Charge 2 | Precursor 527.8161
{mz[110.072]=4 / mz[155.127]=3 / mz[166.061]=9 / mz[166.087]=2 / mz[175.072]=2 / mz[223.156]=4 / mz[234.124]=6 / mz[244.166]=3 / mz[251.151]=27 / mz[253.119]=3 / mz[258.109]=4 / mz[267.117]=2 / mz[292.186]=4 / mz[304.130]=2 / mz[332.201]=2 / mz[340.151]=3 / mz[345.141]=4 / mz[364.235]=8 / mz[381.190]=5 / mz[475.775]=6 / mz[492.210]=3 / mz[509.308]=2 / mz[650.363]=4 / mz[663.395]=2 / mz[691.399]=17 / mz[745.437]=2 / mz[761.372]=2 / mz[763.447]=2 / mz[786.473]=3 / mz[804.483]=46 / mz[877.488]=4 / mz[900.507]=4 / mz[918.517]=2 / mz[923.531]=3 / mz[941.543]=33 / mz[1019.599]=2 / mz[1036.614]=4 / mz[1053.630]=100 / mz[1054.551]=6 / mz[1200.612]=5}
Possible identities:
#1 IHLAQSLHK[Label:13C(6)15N(2)] [very high]
Formula: C41[13C]6H79N13[15N]2O12; Share of listed intensity explained: 47%; Bond coverage: 6 of 8; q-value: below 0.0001; Protein match: Exportin-2 (CSE1L, P55060); Location: 926-934; Stretches of unproven order: A4-S6
Identified fragments: imm. H (110.072); y1 (155.127); a2 (223.156); b2 (251.151); y2 (292.186); b3 (364.235); b6 (650.363); y6 (691.399); b7-H2O (745.437); b7 (763.447); y7-H2O (786.473); y7 (804.483); b8 (900.507); y8-H2O (923.531); y8 (941.543)

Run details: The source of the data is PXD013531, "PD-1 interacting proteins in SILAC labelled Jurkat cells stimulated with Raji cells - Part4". Sample source (organism): Homo sapiens. The study identifies proteins that interact with PD-1 in Jurkat T cells expressing Twin-Strep-tagged PD-1 after contact with SILAC heavy-labelled Raji B cells, expressing or lacking PD-L1, that present the superantigen SEE. Cells were analysed before stimulation and after 2 min of stimulation, in three independent replicates. Experimental condition: strain: Jurkat T cells with heavy-labelled Raji B cells; material: PD-1-OST affinity-purified complexes from cell lysate; extract: Strep-Tactin affinity purification. The peptides result from digestion with trypsin. Mass spectrometer used: Orbitrap Fusion Lumos. These are deconvoluted peaks, so an ion of higher charge, the precursor included, can appear at its 1+ m/z.